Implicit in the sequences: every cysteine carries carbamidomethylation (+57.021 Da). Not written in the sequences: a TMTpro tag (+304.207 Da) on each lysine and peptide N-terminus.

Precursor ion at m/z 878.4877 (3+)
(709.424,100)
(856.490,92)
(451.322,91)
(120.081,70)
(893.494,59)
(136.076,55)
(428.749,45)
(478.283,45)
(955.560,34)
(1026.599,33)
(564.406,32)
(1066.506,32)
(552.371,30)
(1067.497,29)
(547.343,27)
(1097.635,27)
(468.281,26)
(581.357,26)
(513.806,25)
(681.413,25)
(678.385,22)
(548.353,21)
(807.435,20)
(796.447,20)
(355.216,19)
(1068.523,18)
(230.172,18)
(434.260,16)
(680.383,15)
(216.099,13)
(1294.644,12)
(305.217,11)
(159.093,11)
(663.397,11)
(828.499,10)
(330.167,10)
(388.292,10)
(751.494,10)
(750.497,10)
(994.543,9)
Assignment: YLQFVAALTDVNTPDETK [high]
Theoretical neutral mass: 2632.4245 Da
Error: +6.4 ppm
Explained intensity: 61%
Bond coverage: 12 of 17
Order not shown by the fragments: L2-Q3, L8-N12
Assigned peaks:
- 451.322: y1
- 552.371: y2
- 681.413: y3
- 796.447: y4
- 893.494: y5
- 994.543: y6
- 468.281: b1
- 709.424: b3
- 856.490: b4
- 955.560: b5
- 1026.599: b6
- 1097.635: b7
- 663.397: y3-H2O
- 828.499: a4
- 216.099: int. NT
- 330.167: int. LTD
- 120.081: Imm-F
- 136.076: Imm-Y
- 305.217: cleaved tag

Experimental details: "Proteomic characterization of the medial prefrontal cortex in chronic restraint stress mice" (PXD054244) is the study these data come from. Biological source: Mus musculus. The sample: material: medial prefrontal cortex. Enzymatic digestion was performed using trypsin. Source instrument: Orbitrap Fusion Lumos.